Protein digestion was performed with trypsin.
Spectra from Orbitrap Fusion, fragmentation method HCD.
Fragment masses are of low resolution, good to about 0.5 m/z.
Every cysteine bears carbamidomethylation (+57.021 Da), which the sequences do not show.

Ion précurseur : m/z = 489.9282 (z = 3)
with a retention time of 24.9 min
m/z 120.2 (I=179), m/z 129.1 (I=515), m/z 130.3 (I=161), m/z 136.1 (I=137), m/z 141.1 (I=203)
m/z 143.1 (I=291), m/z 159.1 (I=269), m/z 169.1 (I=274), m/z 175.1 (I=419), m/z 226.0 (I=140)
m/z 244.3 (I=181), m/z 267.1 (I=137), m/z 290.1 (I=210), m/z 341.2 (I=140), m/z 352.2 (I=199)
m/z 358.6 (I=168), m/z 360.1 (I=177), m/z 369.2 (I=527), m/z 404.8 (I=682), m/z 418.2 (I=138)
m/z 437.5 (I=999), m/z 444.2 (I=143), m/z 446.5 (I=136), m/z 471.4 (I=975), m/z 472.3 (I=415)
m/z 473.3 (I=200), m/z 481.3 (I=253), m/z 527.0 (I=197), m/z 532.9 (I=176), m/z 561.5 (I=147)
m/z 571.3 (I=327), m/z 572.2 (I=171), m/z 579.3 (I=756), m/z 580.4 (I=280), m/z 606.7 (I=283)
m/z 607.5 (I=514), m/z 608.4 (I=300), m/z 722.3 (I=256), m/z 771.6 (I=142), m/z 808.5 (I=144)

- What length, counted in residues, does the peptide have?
  15 residues long.

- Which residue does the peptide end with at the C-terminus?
  Arginine, i.e. R.

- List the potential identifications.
  TGPAAEPAGHPLPPR (confidence 99%)

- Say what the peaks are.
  {"175.1": "y1", "369.2": "y3", "579.3": "y5", "290.1": "y5 2+", "471.4": "y9 2+", "571.3": "y11 2+", "606.7": "y12 2+", "437.5": "y13 3+", "159.1": "b2", "141.1": "b2-H2O", "580.4": "y5 M+1"}